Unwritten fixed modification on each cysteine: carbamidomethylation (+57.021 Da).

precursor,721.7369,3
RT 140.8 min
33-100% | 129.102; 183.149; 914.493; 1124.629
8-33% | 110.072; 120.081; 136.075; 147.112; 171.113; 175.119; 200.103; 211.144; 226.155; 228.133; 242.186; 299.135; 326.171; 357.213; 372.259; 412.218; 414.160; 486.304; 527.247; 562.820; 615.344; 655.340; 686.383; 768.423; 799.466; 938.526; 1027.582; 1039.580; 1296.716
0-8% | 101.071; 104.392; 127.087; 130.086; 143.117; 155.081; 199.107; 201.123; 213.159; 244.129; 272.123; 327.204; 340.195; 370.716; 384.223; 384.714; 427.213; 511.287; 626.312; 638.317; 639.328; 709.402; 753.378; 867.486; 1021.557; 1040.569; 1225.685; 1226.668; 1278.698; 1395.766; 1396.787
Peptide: LKDPSNIVATPIDIAENPKK
Match probability: 0.99
Alternatives: n/a
PTMs: none | Molecular formula: C96H163N25O31 | Mass error: -2.7 ppm | Matched intensity: 80% | Bonds covered: 15 of 19 | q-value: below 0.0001 | Protein: Lipoprotein, YaeC family (L490_4343, A0ABR4RLN1) | Protein positions: 148-167 | Species: Bordetella bronchiseptica | Precursor neutral mass: 2162.189 Da | Order not fixed by the main ion series: L1-K2, P4-N6, P18-K19
Peak identities: y1-H2O 129.102; y1-NH3 130.086; int. VA-CO 143.117; y1 147.112; int. VA 171.113; int. PI-CO 183.149; int. TP 199.107; int. PI 211.144; int. IV 213.159; int. PK 226.155; int. NI 228.133; b2 242.186; int. KD 244.129; int. PSN 299.135; int. PID 326.171; int. NIV 327.204; int. NPK 340.195; b3 357.213; y3 372.259; b7++ 384.714; int. PSNI 412.218; int. DPSN 414.160; y4 486.304; b10-H2O++ 511.287; y10++ 562.820; y5 615.344; b6-NH3 638.317; b6 655.340; y6 686.383; b7 768.423; y7 799.466; b8 867.486; y8 914.493; b9 938.526; b10-H2O 1021.557; y9 1027.582; b10 1039.580; y10 1124.629; y11 1225.685; y12-H2O 1278.698; y12 1296.716; y13 1395.766

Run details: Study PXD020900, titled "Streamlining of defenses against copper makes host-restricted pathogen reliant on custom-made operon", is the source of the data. The sample originates from Bordetella bronchiseptica. Cleavage enzyme: trypsin. For these measurements the instrument was Q Exactive.